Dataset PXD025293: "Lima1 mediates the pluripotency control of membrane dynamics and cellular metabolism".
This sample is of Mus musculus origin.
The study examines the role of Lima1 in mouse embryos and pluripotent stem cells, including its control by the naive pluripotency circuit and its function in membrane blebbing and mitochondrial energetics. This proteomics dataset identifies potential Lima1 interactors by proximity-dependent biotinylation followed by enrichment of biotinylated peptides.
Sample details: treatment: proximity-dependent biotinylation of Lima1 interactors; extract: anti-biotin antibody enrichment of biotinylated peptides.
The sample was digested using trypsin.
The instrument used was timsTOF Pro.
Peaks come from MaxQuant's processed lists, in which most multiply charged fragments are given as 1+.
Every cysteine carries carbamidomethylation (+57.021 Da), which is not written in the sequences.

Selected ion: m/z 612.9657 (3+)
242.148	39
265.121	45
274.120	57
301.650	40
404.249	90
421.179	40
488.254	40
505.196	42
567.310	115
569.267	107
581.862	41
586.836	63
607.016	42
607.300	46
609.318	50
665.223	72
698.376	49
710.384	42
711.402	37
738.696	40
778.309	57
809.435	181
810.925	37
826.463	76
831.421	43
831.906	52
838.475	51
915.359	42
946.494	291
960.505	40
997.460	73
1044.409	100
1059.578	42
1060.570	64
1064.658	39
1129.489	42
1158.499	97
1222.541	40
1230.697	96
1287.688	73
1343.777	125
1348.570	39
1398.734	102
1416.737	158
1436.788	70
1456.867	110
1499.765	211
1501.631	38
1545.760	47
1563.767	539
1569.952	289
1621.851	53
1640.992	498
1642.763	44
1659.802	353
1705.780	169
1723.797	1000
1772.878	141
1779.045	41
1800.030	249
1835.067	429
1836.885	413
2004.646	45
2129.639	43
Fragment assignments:
404.249 → y4
567.310 → y5
809.435 → y7
946.494 → y8
1059.578 → y9
586.836 → y10 2+
1287.688 → y11
1416.737 → y12
1563.767 → y13
1723.797 → y14
274.120 → b2
665.223 → b5
778.309 → b6
1499.765 → y13-CH4SO
1545.760 → y13-H2O
1659.802 → y14-CH4SO
1705.780 → y14-H2O
1836.885 → prec
505.196 → internal-M[+15.9949]EDL
Sequences that fit:
1. ICM[+15.9949]EDLIHEIYTVGK	confident
Chemical formula: C80H129N19O26S2; Matched intensity: 51%; Backbone bonds with an ion: 10 of 14; Source protein: Large ribosomal subunit protein uL30 (Rpl7, P14148); Location: 207-221; Protein's organism: Mus musculus; Observed mass: 1835.875 Da; Cleavage: one end was not made by the enzyme; Order not shown by the fragments: E9-I10, T12-K15